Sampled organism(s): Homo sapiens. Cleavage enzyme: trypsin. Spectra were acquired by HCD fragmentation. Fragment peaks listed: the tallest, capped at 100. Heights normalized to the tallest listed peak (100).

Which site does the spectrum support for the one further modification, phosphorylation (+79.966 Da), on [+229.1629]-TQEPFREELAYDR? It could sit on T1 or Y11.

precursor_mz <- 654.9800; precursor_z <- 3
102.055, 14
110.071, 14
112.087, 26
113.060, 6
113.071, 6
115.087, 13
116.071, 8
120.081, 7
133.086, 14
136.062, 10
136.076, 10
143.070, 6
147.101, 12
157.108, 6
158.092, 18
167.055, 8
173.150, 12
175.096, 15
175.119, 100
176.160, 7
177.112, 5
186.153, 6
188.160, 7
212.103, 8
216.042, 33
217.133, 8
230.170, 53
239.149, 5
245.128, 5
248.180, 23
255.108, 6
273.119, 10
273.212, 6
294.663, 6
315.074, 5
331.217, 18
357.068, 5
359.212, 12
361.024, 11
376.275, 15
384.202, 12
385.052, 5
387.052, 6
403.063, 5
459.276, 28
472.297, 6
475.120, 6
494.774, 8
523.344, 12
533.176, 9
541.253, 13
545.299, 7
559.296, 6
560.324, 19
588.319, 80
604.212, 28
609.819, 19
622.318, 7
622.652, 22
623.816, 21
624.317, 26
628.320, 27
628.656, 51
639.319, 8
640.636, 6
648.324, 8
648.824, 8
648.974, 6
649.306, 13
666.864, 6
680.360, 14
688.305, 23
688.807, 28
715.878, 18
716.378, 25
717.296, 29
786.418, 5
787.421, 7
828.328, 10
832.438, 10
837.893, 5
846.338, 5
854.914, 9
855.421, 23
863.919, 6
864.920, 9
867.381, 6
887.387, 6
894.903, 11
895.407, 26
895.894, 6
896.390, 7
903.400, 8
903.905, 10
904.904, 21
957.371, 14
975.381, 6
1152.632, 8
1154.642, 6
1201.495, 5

It is Y11, and not T1, that fits b3 at 588.319, y4 at 604.212 and y5 at 717.296. With the modification at Y11, the peptide reads [+229.1629]-TQEPFREELAY[+79.9663]DR.

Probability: 0.99
Fragment ions:
102.06  immonium E
112.09  immonium R-NH3
120.08  immonium F
136.08  immonium Y
157.11  y1-H2O
158.09  y1-NH3
175.12  y1
216.04  immonium Y(ph)
230.17  tag ion
273.12  y2-NH3
331.22  b1
459.28  b2
494.77  b6++
533.18  y3
559.30  b7++
560.32  a3
588.32  b3
604.21  y4
622.32  prec-H3PO4+++
623.82  b8++
624.32  b8++ 13C
648.97  prec-H2O+++
649.31  prec-NH3+++
680.36  b9++
688.31  y10++
688.81  y10++ 13C
715.88  b10++
716.38  b10++ 13C
717.30  y5
828.33  y6-H2O
832.44  b5
846.34  y6
894.90  b12++
957.37  y7-H2O
975.38  y7